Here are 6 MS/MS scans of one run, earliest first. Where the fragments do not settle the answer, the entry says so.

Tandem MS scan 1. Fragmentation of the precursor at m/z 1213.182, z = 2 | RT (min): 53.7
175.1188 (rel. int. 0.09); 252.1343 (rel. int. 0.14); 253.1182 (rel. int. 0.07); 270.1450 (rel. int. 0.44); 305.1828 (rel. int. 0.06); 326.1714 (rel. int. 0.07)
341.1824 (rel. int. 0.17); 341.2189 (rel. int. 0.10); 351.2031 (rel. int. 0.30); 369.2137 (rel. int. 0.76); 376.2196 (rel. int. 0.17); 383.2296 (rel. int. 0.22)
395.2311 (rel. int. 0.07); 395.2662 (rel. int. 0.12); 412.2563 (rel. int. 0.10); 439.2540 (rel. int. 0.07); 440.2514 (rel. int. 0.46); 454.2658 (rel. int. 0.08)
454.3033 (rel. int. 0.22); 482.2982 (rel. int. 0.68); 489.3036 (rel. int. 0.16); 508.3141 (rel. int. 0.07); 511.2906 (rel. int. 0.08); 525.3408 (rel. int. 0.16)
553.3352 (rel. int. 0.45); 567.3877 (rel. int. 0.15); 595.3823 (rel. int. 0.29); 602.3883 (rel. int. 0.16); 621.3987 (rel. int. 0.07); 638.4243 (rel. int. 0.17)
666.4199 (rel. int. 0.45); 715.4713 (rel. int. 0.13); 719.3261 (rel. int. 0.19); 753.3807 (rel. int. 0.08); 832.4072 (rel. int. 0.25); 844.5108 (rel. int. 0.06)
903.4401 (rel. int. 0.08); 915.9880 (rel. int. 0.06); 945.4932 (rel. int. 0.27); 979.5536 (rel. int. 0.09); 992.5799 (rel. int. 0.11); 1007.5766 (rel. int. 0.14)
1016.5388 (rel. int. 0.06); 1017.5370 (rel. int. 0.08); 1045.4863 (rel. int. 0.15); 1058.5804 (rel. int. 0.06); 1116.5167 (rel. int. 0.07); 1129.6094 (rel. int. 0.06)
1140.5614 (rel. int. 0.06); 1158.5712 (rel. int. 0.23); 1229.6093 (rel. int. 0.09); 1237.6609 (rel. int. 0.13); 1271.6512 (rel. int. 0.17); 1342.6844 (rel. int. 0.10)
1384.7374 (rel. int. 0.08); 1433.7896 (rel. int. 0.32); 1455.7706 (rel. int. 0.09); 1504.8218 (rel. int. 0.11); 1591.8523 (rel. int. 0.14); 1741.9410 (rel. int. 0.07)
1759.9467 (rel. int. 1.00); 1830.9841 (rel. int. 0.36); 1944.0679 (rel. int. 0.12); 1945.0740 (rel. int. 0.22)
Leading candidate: (+26.02)-EKVVIAPASAPVTEYELIIAGTK (prob. 45%)
Interpreted peaks:
305.1828: y3
369.2137: APVT internal
376.2196: y4
383.2296: b3
454.3033: a4
482.2982: b4
489.3036: y5
567.3877: a5
595.3823: b5
602.3883: y6
638.4243: a6
666.4199: b6
715.4713: y7
719.3261: PVTEYE internal
844.5108: y8
915.9880: y18(2+)
992.5799: b10
1007.5766: y9
1237.6609: y11
1433.7896: y13
1504.8218: y14
1591.8523: y15
1741.9410: y17-H2O
1759.9467: y17
1830.9841: y18
1944.0679: y19
1945.0740: y19 isotope

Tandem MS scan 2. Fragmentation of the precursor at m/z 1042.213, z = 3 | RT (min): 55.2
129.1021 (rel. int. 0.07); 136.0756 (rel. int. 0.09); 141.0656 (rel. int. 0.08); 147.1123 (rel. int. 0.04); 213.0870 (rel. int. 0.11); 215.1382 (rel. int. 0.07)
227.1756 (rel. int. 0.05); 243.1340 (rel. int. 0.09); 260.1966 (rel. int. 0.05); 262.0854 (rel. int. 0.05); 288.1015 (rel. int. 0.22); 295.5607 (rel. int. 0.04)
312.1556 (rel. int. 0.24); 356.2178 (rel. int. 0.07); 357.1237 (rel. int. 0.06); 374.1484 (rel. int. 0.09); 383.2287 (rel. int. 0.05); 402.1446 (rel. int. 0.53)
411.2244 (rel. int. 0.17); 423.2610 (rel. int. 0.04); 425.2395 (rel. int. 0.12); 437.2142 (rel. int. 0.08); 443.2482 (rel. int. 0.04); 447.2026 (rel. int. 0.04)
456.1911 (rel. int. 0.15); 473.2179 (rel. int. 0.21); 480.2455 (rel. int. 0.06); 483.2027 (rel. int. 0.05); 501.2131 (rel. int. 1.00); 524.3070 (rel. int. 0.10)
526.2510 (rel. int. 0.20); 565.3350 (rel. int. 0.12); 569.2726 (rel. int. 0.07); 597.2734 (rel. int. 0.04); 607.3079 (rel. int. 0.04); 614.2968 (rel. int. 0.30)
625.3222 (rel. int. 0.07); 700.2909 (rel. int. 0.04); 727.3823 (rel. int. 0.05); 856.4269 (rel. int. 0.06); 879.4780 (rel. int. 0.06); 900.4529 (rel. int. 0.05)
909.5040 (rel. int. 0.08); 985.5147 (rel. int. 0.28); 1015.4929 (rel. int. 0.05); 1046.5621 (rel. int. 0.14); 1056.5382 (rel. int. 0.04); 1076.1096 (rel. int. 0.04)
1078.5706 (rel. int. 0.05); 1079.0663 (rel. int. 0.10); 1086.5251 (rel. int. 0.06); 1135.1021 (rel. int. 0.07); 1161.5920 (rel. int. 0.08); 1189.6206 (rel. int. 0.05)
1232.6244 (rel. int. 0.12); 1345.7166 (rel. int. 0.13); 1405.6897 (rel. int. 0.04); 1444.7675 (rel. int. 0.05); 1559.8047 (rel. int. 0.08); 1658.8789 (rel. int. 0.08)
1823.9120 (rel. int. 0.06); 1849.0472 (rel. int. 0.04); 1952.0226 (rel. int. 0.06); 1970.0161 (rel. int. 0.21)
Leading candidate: (+26.02)-GGM(+15.99)NVILEISVPDVVDVLADHKTDAAYLK (prob. 90%)
Matched intensity: 84%
Order not fixed by the main ion series: G1-G2, P12-D13, K22-D24
Interpreted peaks:
129.1021: y1-H2O
136.0756: imm Y
141.0656: b2
147.1123: y1
213.0870: PD internal
215.1382: LE-CO internal
227.1756: IL internal
243.1340: LE internal
260.1966: y2
262.0854: M(+15.99)N internal
288.1015: b3
312.1556: VPD internal
356.2178: ILE internal
374.1484: a4
402.1446: b4
411.2244: VPDV internal
423.2610: y3
437.2142: b5-CH4SO
443.2482: LEIS internal
473.2179: a5
483.2027: b5-H2O
501.2131: b5
526.2510: PDVVD internal
565.3350: y5
597.2734: b6-NH3
614.2968: b6
625.3222: PDVVDV internal
727.3823: b7
856.4269: b8
879.4780: y16(2+)
909.5040: y8
985.5147: y18(2+)
1046.5621: y9
1056.5382: b10
1078.5706: y20(2+)
1079.0663: y20(2+) isotope
1135.1021: y21(2+)
1161.5920: y10
1232.6244: y11
1345.7166: y12
1444.7675: y13
1559.8047: y14
1658.8789: y15
1952.0226: y18-H2O
1970.0161: y18

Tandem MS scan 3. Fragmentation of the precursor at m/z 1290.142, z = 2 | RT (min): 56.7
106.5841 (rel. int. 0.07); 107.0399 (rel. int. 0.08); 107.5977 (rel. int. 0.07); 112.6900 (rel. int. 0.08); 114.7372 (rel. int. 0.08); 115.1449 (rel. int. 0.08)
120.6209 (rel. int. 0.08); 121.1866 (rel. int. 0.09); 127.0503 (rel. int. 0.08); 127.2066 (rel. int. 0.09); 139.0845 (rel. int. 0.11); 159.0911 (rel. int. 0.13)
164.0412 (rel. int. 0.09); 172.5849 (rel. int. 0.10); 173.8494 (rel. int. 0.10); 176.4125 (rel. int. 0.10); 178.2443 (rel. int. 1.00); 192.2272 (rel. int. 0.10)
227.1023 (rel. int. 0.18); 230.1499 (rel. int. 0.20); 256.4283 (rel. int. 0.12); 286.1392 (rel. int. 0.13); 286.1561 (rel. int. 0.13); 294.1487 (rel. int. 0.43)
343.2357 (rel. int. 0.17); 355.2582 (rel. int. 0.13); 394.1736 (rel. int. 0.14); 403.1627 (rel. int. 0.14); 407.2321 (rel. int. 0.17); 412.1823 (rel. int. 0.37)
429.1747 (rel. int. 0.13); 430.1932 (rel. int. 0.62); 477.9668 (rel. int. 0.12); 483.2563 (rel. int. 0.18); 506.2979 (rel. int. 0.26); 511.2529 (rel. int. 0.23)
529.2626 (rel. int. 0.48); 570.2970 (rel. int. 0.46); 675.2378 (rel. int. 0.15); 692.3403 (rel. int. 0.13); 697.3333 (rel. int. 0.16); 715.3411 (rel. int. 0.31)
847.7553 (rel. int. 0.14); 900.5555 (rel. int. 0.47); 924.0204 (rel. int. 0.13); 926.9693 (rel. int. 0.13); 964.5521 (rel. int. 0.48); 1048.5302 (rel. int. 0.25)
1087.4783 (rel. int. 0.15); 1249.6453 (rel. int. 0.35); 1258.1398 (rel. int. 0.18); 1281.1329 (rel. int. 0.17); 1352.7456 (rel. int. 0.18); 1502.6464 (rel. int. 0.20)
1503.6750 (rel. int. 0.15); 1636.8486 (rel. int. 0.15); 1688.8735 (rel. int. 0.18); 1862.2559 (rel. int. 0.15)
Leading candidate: (+42.01)-TTAGGVWLDGYSDHLPVVVYLM(+15.99)K (prob. 40%)
Interpreted peaks:
159.0911: imm W
227.1023: b2-H2O
230.1499: y2-CH4SO
286.1392: LDG internal
294.1487: y2
343.2357: y3-CH4SO
407.2321: y3
412.1823: b5-H2O
430.1932: b5
506.2979: y4-CH4SO
511.2529: b6-H2O
529.2626: b6
570.2970: y4
697.3333: b7-H2O
715.3411: b7
900.5555: y8-CH4SO
964.5521: y8
1258.1398: p-CH4SO(2+)
1281.1329: p-H2O(2+)
1502.6464: b14
1636.8486: y14

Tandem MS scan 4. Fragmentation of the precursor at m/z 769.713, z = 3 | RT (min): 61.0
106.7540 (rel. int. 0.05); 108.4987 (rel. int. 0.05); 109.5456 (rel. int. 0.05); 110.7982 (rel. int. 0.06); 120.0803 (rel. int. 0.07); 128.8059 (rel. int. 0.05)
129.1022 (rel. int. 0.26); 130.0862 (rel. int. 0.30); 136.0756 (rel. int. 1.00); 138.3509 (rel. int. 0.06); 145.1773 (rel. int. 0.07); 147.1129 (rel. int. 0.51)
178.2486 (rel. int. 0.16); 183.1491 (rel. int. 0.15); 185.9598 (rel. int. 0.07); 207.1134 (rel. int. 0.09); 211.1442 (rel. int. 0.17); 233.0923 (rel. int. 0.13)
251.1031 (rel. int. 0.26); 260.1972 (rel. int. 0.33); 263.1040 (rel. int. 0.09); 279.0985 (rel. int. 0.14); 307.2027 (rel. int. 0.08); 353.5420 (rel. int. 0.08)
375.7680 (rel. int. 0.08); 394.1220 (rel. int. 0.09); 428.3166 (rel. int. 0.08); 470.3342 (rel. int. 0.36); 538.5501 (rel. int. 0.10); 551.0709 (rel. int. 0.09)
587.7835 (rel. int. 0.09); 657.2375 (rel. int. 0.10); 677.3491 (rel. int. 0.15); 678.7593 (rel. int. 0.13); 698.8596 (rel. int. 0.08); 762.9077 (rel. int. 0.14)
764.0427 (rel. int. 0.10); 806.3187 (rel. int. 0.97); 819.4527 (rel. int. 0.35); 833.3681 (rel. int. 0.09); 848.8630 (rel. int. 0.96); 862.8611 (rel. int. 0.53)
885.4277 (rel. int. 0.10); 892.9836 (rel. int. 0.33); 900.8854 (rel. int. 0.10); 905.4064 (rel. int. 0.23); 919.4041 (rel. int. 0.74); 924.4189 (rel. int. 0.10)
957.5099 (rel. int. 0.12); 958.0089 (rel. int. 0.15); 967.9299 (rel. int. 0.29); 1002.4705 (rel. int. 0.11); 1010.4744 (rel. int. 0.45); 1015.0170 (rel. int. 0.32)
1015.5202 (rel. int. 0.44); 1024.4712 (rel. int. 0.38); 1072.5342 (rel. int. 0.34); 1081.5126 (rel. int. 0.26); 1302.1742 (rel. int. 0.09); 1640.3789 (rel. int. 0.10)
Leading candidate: unknown

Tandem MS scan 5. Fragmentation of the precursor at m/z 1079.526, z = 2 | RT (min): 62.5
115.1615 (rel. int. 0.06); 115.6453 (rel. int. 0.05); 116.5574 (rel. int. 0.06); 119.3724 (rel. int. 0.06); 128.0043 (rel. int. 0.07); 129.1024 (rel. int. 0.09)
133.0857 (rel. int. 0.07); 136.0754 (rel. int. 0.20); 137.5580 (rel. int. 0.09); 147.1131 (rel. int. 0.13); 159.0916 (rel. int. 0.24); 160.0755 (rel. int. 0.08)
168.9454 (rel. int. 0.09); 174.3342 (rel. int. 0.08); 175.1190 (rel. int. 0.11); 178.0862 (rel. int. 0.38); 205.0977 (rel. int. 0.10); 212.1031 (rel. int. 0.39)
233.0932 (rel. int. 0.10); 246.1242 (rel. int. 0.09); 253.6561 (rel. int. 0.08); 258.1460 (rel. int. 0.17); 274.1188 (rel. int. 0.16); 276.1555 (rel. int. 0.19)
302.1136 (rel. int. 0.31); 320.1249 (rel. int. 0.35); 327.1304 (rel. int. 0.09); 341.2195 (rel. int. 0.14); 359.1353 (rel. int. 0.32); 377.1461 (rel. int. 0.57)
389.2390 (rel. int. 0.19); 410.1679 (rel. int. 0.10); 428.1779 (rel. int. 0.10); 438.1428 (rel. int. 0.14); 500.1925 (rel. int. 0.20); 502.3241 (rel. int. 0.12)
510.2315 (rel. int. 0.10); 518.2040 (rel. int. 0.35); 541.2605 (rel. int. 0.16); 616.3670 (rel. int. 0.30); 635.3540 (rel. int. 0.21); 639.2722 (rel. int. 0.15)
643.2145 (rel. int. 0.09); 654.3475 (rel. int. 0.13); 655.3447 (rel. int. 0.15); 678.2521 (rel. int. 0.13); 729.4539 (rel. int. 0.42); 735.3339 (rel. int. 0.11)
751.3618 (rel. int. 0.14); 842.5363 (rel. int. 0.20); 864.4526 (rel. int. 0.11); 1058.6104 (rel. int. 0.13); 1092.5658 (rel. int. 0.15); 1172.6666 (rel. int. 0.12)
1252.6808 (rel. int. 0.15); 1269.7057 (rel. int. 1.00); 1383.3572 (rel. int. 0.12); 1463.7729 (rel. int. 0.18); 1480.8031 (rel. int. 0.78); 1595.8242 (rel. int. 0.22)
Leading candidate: (+42.01)-YNGWDPNPNSEILNLLEK (prob. 85%)
Matched intensity: 72%
Order not fixed by the main ion series: Y1-N2, P6-N7, P8-N9, S10-E11
Interpreted peaks:
129.1024: y1-H2O
136.0754: imm Y
147.1131: y1
159.0916: imm W
178.0862: a1
212.1031: PN internal
258.1460: y2-H2O
276.1555: y2
302.1136: b2-H2O
320.1249: b2
327.1304: DPN internal
341.2195: ILN internal
359.1353: b3-H2O
377.1461: b3
389.2390: y3
428.1779: PNSE internal
502.3241: y4
510.2315: PNPNS internal
541.2605: PNSEI internal
616.3670: y5
635.3540: y11(2+)
639.2722: PNPNSE internal
654.3475: PNSEIL internal
678.2521: b5
729.4539: y6
842.5363: y7
1058.6104: y9
1252.6808: y11-NH3
1269.7057: y11
1463.7729: y13-NH3
1480.8031: y13
1595.8242: y14

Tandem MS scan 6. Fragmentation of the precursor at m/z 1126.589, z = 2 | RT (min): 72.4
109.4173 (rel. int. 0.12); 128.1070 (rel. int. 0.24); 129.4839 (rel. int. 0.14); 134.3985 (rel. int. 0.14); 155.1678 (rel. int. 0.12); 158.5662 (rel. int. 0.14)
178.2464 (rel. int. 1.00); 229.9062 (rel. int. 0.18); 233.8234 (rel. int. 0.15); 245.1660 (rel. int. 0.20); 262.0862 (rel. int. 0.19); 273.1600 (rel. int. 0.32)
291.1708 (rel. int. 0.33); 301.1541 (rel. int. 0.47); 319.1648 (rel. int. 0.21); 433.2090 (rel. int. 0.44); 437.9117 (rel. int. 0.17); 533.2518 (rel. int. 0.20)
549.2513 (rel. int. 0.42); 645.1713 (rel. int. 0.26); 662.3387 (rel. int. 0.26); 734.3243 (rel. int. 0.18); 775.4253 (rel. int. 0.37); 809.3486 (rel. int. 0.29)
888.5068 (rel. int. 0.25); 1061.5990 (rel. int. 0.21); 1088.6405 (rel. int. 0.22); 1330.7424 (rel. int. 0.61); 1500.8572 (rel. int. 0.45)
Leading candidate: (+42.01)-LYNM(+15.99)TAGIIESLLLIEDASK (prob. 45%); (+42.01)-LYNM(+15.99)TAGIIESLLLLEDASK (prob. 45%)
Interpreted peaks (top candidate):
128.1070: a1
262.0862: NM(+15.99) internal
291.1708: a2
301.1541: b2-H2O
319.1648: b2
433.2090: b3
549.2513: y5
662.3387: y6
734.3243: b6-H2O
775.4253: y7
809.3486: b7
888.5068: y8
1088.6405: y10
1330.7424: y12
1500.8572: y14

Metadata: Species sampled: Prevotella intermedia ATCC 25611 = DSM 20706. Recorded for this sample: strain: ATCC 25611. The peptides result from digestion with trypsin. The measurements were made on Orbitrap Fusion Lumos.